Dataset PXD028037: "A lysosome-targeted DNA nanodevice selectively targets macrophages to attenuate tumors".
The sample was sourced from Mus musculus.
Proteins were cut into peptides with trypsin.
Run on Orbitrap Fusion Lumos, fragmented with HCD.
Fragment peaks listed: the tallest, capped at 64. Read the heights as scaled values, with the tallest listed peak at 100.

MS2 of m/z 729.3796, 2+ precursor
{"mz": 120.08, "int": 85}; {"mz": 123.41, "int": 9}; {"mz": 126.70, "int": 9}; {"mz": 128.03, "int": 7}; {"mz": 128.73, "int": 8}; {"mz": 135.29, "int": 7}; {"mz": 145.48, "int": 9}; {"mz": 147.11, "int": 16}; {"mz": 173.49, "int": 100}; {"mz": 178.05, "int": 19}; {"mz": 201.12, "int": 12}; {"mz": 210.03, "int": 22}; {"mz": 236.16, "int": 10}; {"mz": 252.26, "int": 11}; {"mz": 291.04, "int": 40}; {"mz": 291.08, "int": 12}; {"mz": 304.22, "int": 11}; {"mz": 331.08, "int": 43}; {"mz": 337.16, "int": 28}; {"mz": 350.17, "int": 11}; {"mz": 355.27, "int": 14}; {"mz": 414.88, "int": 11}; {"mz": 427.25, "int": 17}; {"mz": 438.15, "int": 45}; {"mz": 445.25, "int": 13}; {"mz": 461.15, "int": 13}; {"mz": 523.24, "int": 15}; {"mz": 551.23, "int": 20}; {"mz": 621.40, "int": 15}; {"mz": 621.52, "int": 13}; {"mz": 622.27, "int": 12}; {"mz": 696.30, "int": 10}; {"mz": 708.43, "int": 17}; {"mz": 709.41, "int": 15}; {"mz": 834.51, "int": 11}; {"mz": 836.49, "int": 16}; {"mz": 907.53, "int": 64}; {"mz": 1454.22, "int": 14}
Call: C[Pyro-carbamidomethyl]FFIAQSYVLVK
ID confidence: 0.75
Also possible: anything else (0.25)
Precursor neutral mass: 1456.745 Da
Peaks accounted for:
120.08 Imm-F
147.11 y1
291.08 b2
350.17 SYV internal
438.15 b3
523.24 a4
551.23 b4
621.40 y5
622.27 b5
708.43 y6
836.49 y7
907.53 y8